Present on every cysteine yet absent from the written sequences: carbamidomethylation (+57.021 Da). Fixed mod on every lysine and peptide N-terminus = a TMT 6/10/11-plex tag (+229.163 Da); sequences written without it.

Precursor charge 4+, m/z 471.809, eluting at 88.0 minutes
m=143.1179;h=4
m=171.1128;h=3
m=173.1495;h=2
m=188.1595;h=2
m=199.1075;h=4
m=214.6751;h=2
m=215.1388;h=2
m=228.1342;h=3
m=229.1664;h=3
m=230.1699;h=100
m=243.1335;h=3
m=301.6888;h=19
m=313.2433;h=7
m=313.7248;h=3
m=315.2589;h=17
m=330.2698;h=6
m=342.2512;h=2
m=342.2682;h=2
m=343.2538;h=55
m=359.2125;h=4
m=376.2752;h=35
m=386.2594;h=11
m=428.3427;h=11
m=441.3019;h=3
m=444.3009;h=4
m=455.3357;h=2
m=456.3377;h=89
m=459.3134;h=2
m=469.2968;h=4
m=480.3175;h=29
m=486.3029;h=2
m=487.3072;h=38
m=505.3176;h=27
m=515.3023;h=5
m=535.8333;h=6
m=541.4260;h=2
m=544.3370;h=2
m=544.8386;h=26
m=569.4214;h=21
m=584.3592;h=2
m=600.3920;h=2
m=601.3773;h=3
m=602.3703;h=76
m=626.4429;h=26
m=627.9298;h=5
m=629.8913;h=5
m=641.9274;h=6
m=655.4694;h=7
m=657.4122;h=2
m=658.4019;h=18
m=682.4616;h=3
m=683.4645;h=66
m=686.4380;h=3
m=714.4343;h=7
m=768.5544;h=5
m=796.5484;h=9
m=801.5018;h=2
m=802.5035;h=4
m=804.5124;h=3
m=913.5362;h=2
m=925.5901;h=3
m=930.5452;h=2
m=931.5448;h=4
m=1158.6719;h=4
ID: LILGGLEKPEK (prob. 99%)
Modified residues: only the fixed ones | Intensity explained: 87% | Backbone bonds with an ion: 10 of 10 | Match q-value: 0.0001 | Organism: Mus musculus | Residues whose order the peaks leave open: none
Peaks accounted for:
m=143.1179;h=4 "internal LG-CO"
m=171.1128;h=3 "internal LG"
m=173.1495;h=2 "?"
m=188.1595;h=2 "?"
m=199.1075;h=4 "?"
m=214.6751;h=2 "?"
m=215.1388;h=2 "internal LE-CO"
m=228.1342;h=3 "internal LGG"
m=229.1664;h=3 "?"
m=230.1699;h=100 "tag ion"
m=243.1335;h=3 "internal LE"
m=301.6888;h=19 "y3^2"
m=313.2433;h=7 "?"
m=313.7248;h=3 "?"
m=315.2589;h=17 "a1"
m=330.2698;h=6 "?"
m=342.2512;h=2 "?"
m=342.2682;h=2 "?"
m=343.2538;h=55 "b1"
m=359.2125;h=4 "?"
m=376.2752;h=35 "y1"
m=386.2594;h=11 "?"
m=428.3427;h=11 "a2"
m=441.3019;h=3 "?"
m=444.3009;h=4 "?"
m=455.3357;h=2 "?"
m=456.3377;h=89 "b2"
m=459.3134;h=2 "?"
m=469.2968;h=4 "?"
m=480.3175;h=29 "y4^2"
m=486.3029;h=2 "?"
m=487.3072;h=38 "y2-H2O"
m=505.3176;h=27 "y2"
m=515.3023;h=5 "?"
m=535.8333;h=6 "y5-H2O^2"
m=541.4260;h=2 "a3"
m=544.3370;h=2 "?"
m=544.8386;h=26 "y5^2"
m=569.4214;h=21 "b3"
m=584.3592;h=2 "y3-H2O"
m=600.3920;h=2 "internal LEK"
m=601.3773;h=3 "y6^2"
m=602.3703;h=76 "y3"
m=626.4429;h=26 "b4"
m=627.9298;h=5 "?"
m=629.8913;h=5 "y7^2"
m=641.9274;h=6 "b8^2"
m=655.4694;h=7 "a5"
m=657.4122;h=2 "internal GLEK"
m=658.4019;h=18 "y8^2"
m=682.4616;h=3 "?"
m=683.4645;h=66 "b5"
m=686.4380;h=3 "?"
m=714.4343;h=7 "?"
m=768.5544;h=5 "a6"
m=796.5484;h=9 "b6"
m=801.5018;h=2 "?"
m=802.5035;h=4 "?"
m=804.5124;h=3 "?"
m=913.5362;h=2 "?"
m=925.5901;h=3 "b7"
m=930.5452;h=2 "?"
m=931.5448;h=4 "?"
m=1158.6719;h=4 "?"

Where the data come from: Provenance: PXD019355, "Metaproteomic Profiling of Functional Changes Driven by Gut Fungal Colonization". organism=Mus musculus. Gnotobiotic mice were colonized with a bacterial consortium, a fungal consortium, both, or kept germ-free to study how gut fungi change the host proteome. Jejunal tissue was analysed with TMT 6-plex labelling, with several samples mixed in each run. The sample: material: jejunal tissue. Enzyme: trypsin. These are HCD spectra acquired on Orbitrap Fusion Lumos.